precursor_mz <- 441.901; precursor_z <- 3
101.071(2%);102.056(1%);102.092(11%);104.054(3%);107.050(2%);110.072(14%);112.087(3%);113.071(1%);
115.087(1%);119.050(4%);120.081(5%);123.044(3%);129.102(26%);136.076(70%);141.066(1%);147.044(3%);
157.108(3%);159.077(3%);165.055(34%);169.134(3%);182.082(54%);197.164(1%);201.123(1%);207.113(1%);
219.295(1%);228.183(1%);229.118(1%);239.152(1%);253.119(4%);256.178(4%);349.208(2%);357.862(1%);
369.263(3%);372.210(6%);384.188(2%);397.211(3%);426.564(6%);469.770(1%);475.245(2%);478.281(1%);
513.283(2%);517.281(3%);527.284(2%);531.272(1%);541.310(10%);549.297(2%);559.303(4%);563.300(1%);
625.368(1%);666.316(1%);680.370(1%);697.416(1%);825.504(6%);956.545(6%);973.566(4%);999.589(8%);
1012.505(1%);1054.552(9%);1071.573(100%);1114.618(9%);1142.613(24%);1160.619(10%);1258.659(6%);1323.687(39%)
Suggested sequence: RVLGDRKMDAY (0.99)
Modified residues: none | Elemental formula: C56H94N18O17S | Monoisotopic mass: 1322.6765 Da | Matched intensity: 66% | Bond coverage: 8 of 10 | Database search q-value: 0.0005 | Protein: Polyamine-transporting ATPase 13A3 (ATP13A3, Q9H7F0) | Order not shown by the fragments: R1-V2, G4-D5
Explained peaks: 104.054 M immonium, 112.087 R-17 immonium, 120.081 b2-17^2, 136.076 Y immonium, 182.082 y1, 228.183 a2, 239.152 b2-17, 253.119 y2, 256.178 b2, 349.208 b6^2, 369.263 b3, 469.770 b8-18^2, 527.284 b9-18^2, 531.272 internal DRKM, 541.310 b5, 563.300 b10-17^2, 697.416 b6, 825.504 b7, 956.545 b8, 1054.552 b9-17, 1071.573 b9, 1114.618 a10, 1142.613 b10, 1323.687 prec

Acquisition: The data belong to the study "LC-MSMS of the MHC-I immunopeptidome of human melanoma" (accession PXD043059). Species sampled: Homo sapiens. Sample conditions: extract: MHC class I immunoprecipitated peptides. The samples were not digested with a protease. Recorded on orbitrap.